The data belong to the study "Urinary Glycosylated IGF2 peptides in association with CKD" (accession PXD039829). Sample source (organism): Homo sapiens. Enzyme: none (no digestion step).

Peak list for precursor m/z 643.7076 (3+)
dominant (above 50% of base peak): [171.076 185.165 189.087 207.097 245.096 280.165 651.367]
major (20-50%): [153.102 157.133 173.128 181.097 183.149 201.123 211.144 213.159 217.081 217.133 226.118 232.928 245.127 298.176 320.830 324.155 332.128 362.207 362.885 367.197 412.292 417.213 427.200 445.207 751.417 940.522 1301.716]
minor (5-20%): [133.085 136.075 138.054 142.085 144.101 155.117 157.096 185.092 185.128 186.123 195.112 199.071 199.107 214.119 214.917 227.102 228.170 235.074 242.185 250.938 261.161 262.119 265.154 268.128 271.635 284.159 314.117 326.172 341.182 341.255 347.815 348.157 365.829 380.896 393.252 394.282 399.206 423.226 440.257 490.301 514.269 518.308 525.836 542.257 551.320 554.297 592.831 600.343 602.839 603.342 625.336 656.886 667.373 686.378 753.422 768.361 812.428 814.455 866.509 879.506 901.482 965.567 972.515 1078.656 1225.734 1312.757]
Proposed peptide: VLKAPDKNVIFSPLSIST 0.99
PTMs: none
Molecular formula: C89H149N21O26
Precursor error: +1.4 ppm
Matched intensity: 27%
Bonds covered: 9 of 17
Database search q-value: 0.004
Protein match: Alpha-1-antichymotrypsin (SERPINA3, P01011)
Species: Homo sapiens
Observed mass: 1928.101 Da
Peak labels:
m/z 207.097: y2
m/z 213.159: b2
m/z 341.255: b3
m/z 412.292: b4
m/z 866.509: b8
m/z 965.567: b9
m/z 1078.656: b10
m/z 1225.734: b11
m/z 1312.757: b12
m/z 656.886: b12^2
m/z 189.087: y2-18
m/z 686.378: y7-18
m/z 394.282: b4-18
m/z 185.165: a2
m/z 280.165: internal-SPL-18
m/z 298.176: internal-SPL
m/z 341.182: internal-PDK
m/z 667.373: internal-PDKNVI